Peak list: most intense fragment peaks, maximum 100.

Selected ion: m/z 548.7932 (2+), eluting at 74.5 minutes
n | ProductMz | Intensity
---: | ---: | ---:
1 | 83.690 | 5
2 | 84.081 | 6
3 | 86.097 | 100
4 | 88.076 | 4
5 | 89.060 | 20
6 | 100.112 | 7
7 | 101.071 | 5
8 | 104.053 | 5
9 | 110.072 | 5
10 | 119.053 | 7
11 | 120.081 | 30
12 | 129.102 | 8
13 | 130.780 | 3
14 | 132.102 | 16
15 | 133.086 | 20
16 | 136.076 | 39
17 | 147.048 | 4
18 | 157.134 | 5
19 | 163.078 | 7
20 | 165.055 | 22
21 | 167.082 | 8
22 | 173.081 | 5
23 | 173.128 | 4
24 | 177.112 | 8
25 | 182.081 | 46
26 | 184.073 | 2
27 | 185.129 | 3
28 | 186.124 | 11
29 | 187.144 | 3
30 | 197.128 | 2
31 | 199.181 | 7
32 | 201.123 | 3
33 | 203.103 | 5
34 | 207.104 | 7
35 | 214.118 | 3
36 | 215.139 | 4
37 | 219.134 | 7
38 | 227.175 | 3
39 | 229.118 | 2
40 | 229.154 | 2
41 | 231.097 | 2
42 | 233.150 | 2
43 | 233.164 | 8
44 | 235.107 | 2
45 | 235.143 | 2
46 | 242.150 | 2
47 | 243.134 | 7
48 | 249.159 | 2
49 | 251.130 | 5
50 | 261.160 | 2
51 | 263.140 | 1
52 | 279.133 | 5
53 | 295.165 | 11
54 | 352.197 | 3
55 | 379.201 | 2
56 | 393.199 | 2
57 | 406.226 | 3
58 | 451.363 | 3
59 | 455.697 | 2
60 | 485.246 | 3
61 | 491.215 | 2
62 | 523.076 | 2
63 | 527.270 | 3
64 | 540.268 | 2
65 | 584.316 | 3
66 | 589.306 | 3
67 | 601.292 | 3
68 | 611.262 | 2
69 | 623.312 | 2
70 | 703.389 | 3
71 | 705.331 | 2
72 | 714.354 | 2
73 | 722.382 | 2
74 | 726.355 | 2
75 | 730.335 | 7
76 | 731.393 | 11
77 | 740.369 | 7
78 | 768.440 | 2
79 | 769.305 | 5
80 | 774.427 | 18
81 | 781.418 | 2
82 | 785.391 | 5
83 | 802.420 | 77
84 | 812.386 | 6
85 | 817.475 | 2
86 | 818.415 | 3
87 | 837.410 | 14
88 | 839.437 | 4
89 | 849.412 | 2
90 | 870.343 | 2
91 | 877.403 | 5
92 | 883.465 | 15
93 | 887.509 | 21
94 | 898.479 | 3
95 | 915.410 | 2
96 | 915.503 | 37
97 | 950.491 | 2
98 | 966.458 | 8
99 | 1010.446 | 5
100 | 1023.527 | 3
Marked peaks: 182.081 [y1 +Y] | 295.165 [y2 +L] | 768.440 [y6] | 883.465 [y7 +D] | 214.118 [b2 +NV] | 485.246 [b4 +DR] | 584.316 [b5 +V] | 802.420 [b7 +FA] | 915.503 [b8 +L] | 714.354 [b6-17] | 785.391 [b7-17] | 393.199 [b7-17^2+] | 898.479 [b8-17] | 186.124 [a2] | 774.427 [a7] | 887.509 [a8] | 157.134 [internal AL-28] | 185.129 [internal AL] | 86.097 [immonium L/I] | 120.081 [immonium F] | 136.076 [immonium Y]
Rank 1: NVDRVFALY
Probability correct: 99%
Molecular formula: C51H77N13O14; Calculated mass: 1095.5713 Da; Explained intensity: 53%; Protein match: Nidogen-2 (NID2, Q14112); Position in protein: 725-733; Observed mass: 1095.572 Da

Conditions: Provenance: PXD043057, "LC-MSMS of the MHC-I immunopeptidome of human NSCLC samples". Source species: Homo sapiens. Experimental condition: material: lung tumor tissue; clinical group: non-small cell lung carcinoma; extract: MHC class I immunoprecipitation (W6/32), eluted peptides. Take into account that no protease digestion was applied to these peptides. Mass spectrometer: orbitrap.